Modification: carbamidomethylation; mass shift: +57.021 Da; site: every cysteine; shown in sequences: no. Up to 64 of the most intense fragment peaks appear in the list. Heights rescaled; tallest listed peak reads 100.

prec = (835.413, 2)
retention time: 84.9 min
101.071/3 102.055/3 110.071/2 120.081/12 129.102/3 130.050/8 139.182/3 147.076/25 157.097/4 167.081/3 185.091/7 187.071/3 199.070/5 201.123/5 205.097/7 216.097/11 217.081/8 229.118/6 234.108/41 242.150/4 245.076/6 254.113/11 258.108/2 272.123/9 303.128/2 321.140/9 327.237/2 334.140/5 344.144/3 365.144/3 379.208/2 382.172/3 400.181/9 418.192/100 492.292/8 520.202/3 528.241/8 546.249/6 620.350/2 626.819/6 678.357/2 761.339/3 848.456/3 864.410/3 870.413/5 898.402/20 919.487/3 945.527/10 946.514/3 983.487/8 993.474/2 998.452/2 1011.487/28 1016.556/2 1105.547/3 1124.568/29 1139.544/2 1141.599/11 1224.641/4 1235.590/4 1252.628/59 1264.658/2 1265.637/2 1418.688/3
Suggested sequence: FGEADLQHILQPSSQ (99%)
PTMs: none
Formula: C73H112N20O25
Intensity explained: 86%
Cleavages seen: 12 of 14
Order not shown by the fragments: F1-G2, L6-Q7
Marked peaks:
imm Q 101.071
imm E 102.055
imm H 110.071
imm F 120.081
y1-NH3 130.050
y1 147.076
internal PS-CO 157.097
internal PS-H2O 167.081
internal PS 185.091
internal GE 187.071
internal DL-CO 201.123
b2 205.097
y2-H2O 216.097
y2-NH3 217.081
internal DL 229.118
y2 234.108
internal LQ 242.150
internal PSS-H2O 254.113
internal GEA 258.108
internal PSS 272.123
y3-H2O 303.128
y3 321.140
b3 334.140
internal LQH 379.208
y4-H2O 400.181
y4 418.192
internal LQHI 492.292
b5 520.202
y5-H2O 528.241
y5 546.249
b11++ 626.819
b7 761.339
a8 870.413
b8 898.402
a9 983.487
b9-H2O 993.474
b9 1011.487
b10 1124.568
a11 1224.641
b11-NH3 1235.590
b11 1252.628
y11 1265.637

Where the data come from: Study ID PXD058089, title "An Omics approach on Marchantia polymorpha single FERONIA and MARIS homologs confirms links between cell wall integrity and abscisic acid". The sample is from Marchantia polymorpha. Enzyme used for proteolysis: trypsin. The peptide ions were fragmented by HCD; the mass spectrometer was Q Exactive Plus.